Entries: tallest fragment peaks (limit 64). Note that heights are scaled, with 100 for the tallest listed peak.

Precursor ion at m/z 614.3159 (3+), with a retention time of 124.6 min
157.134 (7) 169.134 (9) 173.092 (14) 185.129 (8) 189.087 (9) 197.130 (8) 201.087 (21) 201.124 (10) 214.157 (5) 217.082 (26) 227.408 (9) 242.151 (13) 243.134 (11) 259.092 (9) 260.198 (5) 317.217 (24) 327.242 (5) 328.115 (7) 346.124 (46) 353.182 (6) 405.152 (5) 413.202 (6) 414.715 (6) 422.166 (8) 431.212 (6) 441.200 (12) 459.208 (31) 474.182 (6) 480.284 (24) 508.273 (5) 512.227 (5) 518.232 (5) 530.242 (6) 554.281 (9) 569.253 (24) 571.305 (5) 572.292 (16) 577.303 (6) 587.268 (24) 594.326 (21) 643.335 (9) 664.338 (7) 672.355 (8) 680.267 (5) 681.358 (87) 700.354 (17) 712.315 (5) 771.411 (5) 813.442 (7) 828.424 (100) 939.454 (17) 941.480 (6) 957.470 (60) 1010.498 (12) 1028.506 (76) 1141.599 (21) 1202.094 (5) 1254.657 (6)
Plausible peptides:
- GAISEELLAEFSNYGIK: confident, 99%
Molecular formula: C83H129N19O28
Theoretical neutral mass: 1839.9254 Da
Intensity explained: 84%
Backbone bonds with an ion: 11 of 16
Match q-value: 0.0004
Organism: Streptococcus pneumoniae
Measured neutral mass: 1839.926 Da
Stretches of unproven order: G1-I3, S4-E6, I16-K17
Fragment annotation:
157.134 (7) [int. AI-CO] 169.134 (9) [n/a] 173.092 (14) [int. AE-CO] 185.129 (8) [int. AI] 189.087 (9) [int. SE-CO] 197.130 (8) [n/a] 201.087 (21) [int. AE] 201.124 (10) [int. IS] 214.157 (5) [a3] 217.082 (26) [int. SE] 227.408 (9) [n/a] 242.151 (13) [b3] 243.134 (11) [int. EL] 259.092 (9) [int. EE] 260.198 (5) [y2] 317.217 (24) [y3] 327.242 (5) [n/a] 328.115 (7) [int. SEE-H2O] 346.124 (46) [int. SEE] 353.182 (6) [n/a] 405.152 (5) [n/a] 413.202 (6) [n/a] 414.715 (6) [y7++] 422.166 (8) [int. SNYG] 431.212 (6) [n/a] 441.200 (12) [n/a] 459.208 (31) [int. ISEE] 474.182 (6) [n/a] 480.284 (24) [y4] 508.273 (5) [n/a] 512.227 (5) [n/a] 518.232 (5) [n/a] 530.242 (6) [n/a] 554.281 (9) [n/a] 569.253 (24) [b6-H2O] 571.305 (5) [y10++] 572.292 (16) [n/a] 577.303 (6) [y5-NH3] 587.268 (24) [b6] 594.326 (21) [y5] 643.335 (9) [n/a] 664.338 (7) [y6-NH3] 672.355 (8) [a7] 680.267 (5) [n/a] 681.358 (87) [y6] 700.354 (17) [b7] 712.315 (5) [n/a] 771.411 (5) [n/a] 813.442 (7) [b8] 828.424 (100) [y7] 939.454 (17) [y8-H2O] 941.480 (6) [n/a] 957.470 (60) [y8] 1010.498 (12) [y9-H2O] 1028.506 (76) [y9] 1141.599 (21) [y10] 1202.094 (5) [n/a] 1254.657 (6) [y11]

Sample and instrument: Organism of origin: Streptococcus pneumoniae D39. Conditions of this sample: strain: D39; material: cell lysate; medium: C+Y medium; time: exponential phase (OD600 0.2); extract: GFP-Trap pull-down. Proteins were proteolysed with trypsin. Source instrument: Orbitrap Exploris 480.